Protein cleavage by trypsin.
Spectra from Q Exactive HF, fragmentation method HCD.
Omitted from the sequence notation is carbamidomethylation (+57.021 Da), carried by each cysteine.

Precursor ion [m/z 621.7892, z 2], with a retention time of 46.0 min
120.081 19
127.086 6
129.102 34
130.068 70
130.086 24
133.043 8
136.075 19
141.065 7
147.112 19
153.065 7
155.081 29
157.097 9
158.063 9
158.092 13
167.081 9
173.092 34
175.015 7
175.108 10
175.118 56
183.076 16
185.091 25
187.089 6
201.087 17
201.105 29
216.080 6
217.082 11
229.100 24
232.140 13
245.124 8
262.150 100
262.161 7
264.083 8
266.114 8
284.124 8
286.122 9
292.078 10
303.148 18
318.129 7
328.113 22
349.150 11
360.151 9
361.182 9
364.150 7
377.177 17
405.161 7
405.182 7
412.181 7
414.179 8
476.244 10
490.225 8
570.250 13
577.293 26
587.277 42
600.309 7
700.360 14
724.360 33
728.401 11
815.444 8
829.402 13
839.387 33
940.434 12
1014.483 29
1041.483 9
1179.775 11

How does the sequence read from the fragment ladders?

In neutral form, the 2+ precursor at m/z 621.7892 has a mass of 1241.564 Da.

For the y series, read from the C-terminus and start from water plus a proton (19.018):
y1 175.118: +156.100 = R
y2 232.140: +57.022 = G
y3 361.182: +129.042 = E
y4 490.225: +129.043 = E
y5 587.277: +97.052 = P
y6 700.360: +113.083 = L/I
y7 829.402: +129.042 = E
y9 1014.483: +185.081 = perhaps A + N, or G + Q (order unknown)
Remainder from the last y ion to MH+: 228.09 = perhaps M + P, or N + N (order unknown)

b-ion ladder, read starting at the N-terminus, from a single proton (1.007):
b1 158.063: +157.056 = M with the terminal +26.02
b2 229.100: +71.037 = A
b3 286.122: +57.022 = G
b4 414.179: +128.057 = Q

Spectrum assigned to [+26.0157]-MAGQEIPEEGR (calc. 1241.571 Da). The mass differences alone cannot distinguish L from I.

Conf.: 0.90
Peak identities: a1 = 130.068, y1 = 175.118, y5 = 587.277, a2 = 201.105, y9 = 1014.483, b2 = 229.100, y6 = 700.360, y2 = 232.140, y7 = 829.402, y1-NH3 = 158.092, y5-NH3 = 570.250, y8-NH3 = 940.434, b3 = 286.122, b1 = 158.063, y3 = 361.182, b4 = 414.179, y4 = 490.225
Likely also present: EATTDFTVDSR [z=2] - b2 = 201.087, y2 = 262.150, y3 = 377.177, y4 = 476.244, y5 = 577.293, y6 = 724.360, y7 = 839.387, y9 = 1041.483